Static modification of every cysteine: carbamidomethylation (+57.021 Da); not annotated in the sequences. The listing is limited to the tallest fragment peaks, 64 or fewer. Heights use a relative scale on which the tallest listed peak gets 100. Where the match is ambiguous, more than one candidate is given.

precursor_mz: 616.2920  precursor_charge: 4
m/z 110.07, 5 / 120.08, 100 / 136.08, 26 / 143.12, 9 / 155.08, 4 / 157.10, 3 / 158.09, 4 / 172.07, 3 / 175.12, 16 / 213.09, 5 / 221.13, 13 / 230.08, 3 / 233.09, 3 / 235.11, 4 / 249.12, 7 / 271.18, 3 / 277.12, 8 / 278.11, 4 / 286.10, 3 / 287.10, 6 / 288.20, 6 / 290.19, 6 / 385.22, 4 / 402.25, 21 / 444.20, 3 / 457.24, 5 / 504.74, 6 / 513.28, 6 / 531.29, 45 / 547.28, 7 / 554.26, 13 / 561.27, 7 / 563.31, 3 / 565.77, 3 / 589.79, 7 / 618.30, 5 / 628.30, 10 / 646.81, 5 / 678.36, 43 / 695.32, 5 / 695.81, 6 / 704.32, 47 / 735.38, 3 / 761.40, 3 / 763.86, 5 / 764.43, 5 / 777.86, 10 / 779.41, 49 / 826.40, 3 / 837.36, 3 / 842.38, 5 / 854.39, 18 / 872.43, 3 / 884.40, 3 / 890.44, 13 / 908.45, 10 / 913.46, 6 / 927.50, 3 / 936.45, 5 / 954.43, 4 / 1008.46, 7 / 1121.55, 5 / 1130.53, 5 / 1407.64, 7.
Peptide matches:
1) YNGHRPEPGLGGGDFETFENLR (prob. 0.99)
Mods: none; Elemental formula: C108H156N32O35; Cleavages seen: 16 of 21; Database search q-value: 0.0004; Cleavage: one end was not made by the enzyme
Peaks accounted for: y1 at 175.12 | y2 at 288.20 | y3 at 402.25 | y4 at 531.29 | y5 at 678.36 | y6 at 779.41 | y7 at 908.45 | b2 at 278.11 | b5 at 628.30 | b7 at 854.39 | b9 at 1008.46 | b9++ at 504.74 | b10 at 1121.55 | b10++ at 561.27 | b11++ at 589.79 | b12++ at 618.30 | b13++ at 646.81 | b14 at 1407.64 | b14++ at 704.32 | b15++ at 777.86 | b16++ at 842.38 | y1-NH3 at 158.09 | y2-NH3 at 271.18 | y3-NH3 at 385.22 | y4-H2O at 513.28 | y6-H2O at 761.40 | y7-H2O at 890.44 | b7-NH3 at 837.36 | b14-H2O++ at 695.32 | b14-NH3++ at 695.81 | a7 at 826.40 | internal PG at 155.08 | internal NG at 172.07 | internal TF-CO at 221.13 | internal GGD at 230.08 | internal TF at 249.12 | internal FE at 277.12 | internal GGGD at 287.10 | imm. H at 110.07 | imm. F at 120.08 | imm. Y at 136.08

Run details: Derived from Homo sapiens. Conditions of this sample: material: sputum. The peptides result from digestion with trypsin. Instrument | Q Exactive HF.